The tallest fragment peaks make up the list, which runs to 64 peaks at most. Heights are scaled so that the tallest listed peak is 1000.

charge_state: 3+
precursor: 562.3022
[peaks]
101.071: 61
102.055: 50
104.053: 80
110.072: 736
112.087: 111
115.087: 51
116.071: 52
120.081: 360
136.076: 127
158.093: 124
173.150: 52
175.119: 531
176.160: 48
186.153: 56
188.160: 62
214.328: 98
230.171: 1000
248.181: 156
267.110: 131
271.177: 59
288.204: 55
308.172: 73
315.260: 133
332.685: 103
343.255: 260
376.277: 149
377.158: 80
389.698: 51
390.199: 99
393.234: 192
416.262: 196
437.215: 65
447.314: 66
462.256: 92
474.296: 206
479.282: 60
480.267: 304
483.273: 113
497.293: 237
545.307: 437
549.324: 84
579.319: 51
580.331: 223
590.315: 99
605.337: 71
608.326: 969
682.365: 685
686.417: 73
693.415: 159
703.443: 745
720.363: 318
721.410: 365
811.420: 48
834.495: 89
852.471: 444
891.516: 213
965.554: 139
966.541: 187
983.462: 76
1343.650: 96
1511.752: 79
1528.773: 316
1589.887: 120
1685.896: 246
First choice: (tmt)-LMMDFDGK(tmt)NR
Confidence in the match: confident, 99%
Mods: a TMT 6/10/11-plex tag on the N-terminus and a TMT 6/10/11-plex tag on K8; Formula: C67[13C]8H123N17[15N]2O20S2; Calculated mass: 1683.8842 Da; Intensity explained: 32%; Bond coverage: 6 of 9; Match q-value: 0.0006; Protein: RNA-binding protein 47 (RBM47, A0AV96); Location: 102-111; Observed mass: 1683.885 Da
Peak labels: 104.053 -> M immonium; 112.087 -> R-NH3 immonium; 120.081 -> F immonium; 158.093 -> y1-NH3; 175.119 -> y1; 230.171 -> intact tag; 315.260 -> a1; 343.255 -> b1; 474.296 -> b2; 483.273 -> y6²⁺; 605.337 -> b3; 686.417 -> y4-NH3; 703.443 -> y4; 720.363 -> b4

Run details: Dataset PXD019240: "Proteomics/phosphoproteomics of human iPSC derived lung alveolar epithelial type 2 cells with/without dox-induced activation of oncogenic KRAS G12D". Taxon: Homo sapiens. Conditions of this sample: strain: iPSC line with NKX2-1 GFP and SFTPC tdTomato reporters; material: iPSC-derived alveolar epithelial type 2 cells; genotype: doxycycline-inducible KRAS G12D in AAVS1; extract: whole proteome; tmt mix: doxycycline vs vehicle. Enzyme: trypsin. The mass spectrometer used for acquisition was Q Exactive HF-X. The peak lists were processed by MaxQuant, which moves fragments of known charge to their 1+ m/z.